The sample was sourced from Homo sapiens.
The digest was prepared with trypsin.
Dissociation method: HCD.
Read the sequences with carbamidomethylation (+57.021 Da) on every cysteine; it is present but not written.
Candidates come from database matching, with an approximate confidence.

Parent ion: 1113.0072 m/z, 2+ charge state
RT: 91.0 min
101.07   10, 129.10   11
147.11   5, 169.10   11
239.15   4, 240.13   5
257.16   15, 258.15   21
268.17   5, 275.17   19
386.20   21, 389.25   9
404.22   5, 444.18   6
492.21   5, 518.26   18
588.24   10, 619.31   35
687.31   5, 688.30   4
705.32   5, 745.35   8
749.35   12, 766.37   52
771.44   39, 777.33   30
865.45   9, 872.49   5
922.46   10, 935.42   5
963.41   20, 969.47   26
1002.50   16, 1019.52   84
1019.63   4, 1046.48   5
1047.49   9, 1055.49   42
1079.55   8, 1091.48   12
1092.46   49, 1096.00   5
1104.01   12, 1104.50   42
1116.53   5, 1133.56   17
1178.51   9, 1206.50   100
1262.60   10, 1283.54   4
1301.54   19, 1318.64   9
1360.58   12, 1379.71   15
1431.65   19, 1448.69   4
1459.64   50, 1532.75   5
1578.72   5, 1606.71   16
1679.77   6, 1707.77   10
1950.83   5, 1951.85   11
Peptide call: DGDRFWWENPGVFTNEQK
Match probability: 0.99
Modifications: none; Precursor neutral mass: 2224.000 Da; Stretches of unproven order: G2-D3, F5-W6
Assignments: 1206.50 = b9+, 1019.52 = y9+, 766.37 = y6+, 1459.64 = b12+, 1092.46 = b8+, 1104.50 = precursor-NH3++, 1055.49 = y17++, 619.31 = y5+, 777.33 = b6+, 969.47 = y15++, 386.20 = y3-H2O+, 258.15 = y2-NH3+, 963.41 = b7+, 1431.65 = y12-NH3+, 275.17 = y2+, 518.26 = y4+, 1133.56 = y10+, 1606.71 = b13+, 1002.50 = y9-NH3+, 257.16 = y2-H2O+, 1104.01 = precursor-H2O++, 1360.58 = b11+, 749.35 = y6-NH3+, 129.10 = y1-H2O+, 1707.77 = b14+, 922.46 = y8+, 101.07 = imm. Q, 1262.60 = y11+, 865.45 = y7+, 1178.51 = a9+, 1679.77 = a14+, 444.18 = b4+, 1950.83 = b16+, 147.11 = y1+, 492.21 = internal FTNE, 404.22 = y3+, 1578.72 = a13+, 1116.53 = y10-NH3+, 1046.48 = y17-H2O++, 935.42 = a7+, 1448.69 = y12+